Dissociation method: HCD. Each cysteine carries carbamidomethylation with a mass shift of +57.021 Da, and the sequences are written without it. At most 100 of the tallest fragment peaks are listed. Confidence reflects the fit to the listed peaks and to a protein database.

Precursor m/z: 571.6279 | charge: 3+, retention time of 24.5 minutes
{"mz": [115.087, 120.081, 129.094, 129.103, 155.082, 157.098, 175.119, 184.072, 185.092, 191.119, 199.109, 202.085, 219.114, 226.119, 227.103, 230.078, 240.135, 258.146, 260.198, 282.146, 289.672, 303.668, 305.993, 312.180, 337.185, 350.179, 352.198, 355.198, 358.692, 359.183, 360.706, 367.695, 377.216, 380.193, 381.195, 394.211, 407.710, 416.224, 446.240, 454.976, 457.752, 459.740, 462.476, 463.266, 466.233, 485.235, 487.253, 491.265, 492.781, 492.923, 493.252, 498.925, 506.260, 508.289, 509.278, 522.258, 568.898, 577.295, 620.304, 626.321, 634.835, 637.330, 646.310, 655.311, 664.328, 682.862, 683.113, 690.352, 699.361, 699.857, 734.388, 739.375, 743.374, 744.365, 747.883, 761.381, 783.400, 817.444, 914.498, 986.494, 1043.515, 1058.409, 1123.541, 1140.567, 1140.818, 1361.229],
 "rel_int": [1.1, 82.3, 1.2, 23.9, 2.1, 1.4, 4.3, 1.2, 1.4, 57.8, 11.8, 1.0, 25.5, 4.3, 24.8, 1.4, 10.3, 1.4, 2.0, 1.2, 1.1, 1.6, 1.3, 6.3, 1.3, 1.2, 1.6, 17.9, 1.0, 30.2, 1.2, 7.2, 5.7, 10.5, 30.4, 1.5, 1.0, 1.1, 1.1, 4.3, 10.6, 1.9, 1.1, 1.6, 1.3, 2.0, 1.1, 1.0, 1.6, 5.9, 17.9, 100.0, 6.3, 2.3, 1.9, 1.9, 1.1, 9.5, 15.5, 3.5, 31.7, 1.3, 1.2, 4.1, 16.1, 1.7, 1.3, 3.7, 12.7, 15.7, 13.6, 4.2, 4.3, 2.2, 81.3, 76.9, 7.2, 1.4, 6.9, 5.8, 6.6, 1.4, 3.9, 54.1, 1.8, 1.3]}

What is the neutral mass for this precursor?
The calculation (m/z − 1.00728) × 3 returns 1711.862 Da.

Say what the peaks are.
175.12: y1; 377.22: y3; 506.26: y4; 577.30: y5; 664.33: y6; 761.38: y7; 381.20: y7²⁺; 986.49: y9; 1043.52: y10; 522.26: y10²⁺; 1140.57: y11; 634.84: y12²⁺; 699.36: y13²⁺; 747.88: y14²⁺; 498.93: y14³⁺; 783.40: y15²⁺; 219.11: b2; 743.37: y7-H2O; 485.24: y9-NH3²⁺; 1123.54: y11-NH3; 626.32: y12-NH3²⁺; 690.35: y13-H2O²⁺; 739.38: y14-NH3²⁺; 191.12: a2; 155.08: internal-PG; 157.10: internal-PS-CO; 185.09: internal-PS; 199.11: internal-PE-CO; 226.12: internal-PQ; 227.10: internal-PE; 240.14: internal-EK-H2O; 258.15: internal-EK; 355.20: internal-PEK; 380.19: internal-PGPQ; 120.08: imm. F; 699.86: y13²⁺+i

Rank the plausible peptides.
  FAPEKPGPQPSAETTR (confidence 0.99)